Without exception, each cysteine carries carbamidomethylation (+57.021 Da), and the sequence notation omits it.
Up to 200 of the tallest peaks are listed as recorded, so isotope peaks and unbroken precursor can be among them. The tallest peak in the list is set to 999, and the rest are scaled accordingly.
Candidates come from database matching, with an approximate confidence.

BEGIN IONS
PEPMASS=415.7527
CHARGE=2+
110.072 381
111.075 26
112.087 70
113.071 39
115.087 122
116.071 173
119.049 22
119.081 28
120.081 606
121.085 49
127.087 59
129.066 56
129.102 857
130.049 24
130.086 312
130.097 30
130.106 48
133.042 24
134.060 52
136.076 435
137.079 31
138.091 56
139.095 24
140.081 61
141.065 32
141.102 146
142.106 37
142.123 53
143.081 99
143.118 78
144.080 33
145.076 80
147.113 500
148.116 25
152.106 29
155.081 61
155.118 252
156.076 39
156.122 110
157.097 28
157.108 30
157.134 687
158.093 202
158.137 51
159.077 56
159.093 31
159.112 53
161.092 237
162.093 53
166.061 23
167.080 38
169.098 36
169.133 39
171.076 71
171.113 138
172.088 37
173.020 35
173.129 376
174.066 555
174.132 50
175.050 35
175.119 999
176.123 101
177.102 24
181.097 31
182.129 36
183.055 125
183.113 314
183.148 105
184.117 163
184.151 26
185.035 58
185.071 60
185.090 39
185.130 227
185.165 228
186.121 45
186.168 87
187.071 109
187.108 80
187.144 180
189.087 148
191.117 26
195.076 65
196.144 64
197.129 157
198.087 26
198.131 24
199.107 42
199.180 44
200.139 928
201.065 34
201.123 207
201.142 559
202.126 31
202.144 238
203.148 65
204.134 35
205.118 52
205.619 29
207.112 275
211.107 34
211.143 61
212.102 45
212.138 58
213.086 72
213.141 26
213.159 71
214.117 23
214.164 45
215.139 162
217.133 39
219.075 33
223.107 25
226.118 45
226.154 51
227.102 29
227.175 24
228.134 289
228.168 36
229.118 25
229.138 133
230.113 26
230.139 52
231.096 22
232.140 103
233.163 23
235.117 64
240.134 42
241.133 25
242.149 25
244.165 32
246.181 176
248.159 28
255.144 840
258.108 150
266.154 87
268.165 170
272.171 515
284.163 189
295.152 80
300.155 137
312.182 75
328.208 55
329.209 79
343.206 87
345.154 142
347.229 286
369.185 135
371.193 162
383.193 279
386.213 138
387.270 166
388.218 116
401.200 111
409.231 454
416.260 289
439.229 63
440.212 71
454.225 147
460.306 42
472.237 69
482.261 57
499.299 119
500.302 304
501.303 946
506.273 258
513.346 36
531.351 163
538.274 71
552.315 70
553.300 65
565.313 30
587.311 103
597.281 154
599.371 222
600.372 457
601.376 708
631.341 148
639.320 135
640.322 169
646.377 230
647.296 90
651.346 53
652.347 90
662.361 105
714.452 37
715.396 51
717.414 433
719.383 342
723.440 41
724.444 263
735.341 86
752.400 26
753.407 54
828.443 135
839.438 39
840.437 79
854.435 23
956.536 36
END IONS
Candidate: IADALTVK
Estimated confidence: probable
Other contenders: none in contention
PTMs: none
Calculated monoisotopic mass: 829.4909 Da
Error: -0.1 ppm
Explained intensity: 15%
Backbone bonds with an ion: 7 of 7
Order not shown by the fragments: none
Fragment matches: 129.102 is y1-H2O, 157.134 is a2, 147.113 is y1, 717.414 is y7, 130.086 is y1-NH3, 347.229 is y3, 646.377 is y6, 185.130 is b2, 246.181 is y2, 531.351 is y5, 371.193 is b4, 300.155 is b3, 158.137 is a2 M+1, 148.116 is y1 M+1

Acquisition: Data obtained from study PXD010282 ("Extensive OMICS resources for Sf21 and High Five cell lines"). Species in the dataset: Spodoptera frugiperda and Trichoplusia ni. Experimental condition: strain: Sf21; material: cells; extract: tryptic peptides, high pH reversed-phase prefractionated; method: MaxQuant Andromeda peak list, HCD FTMS. Cleaved with trypsin. Fragments with a clear isotope pattern were recalculated as singly charged ions.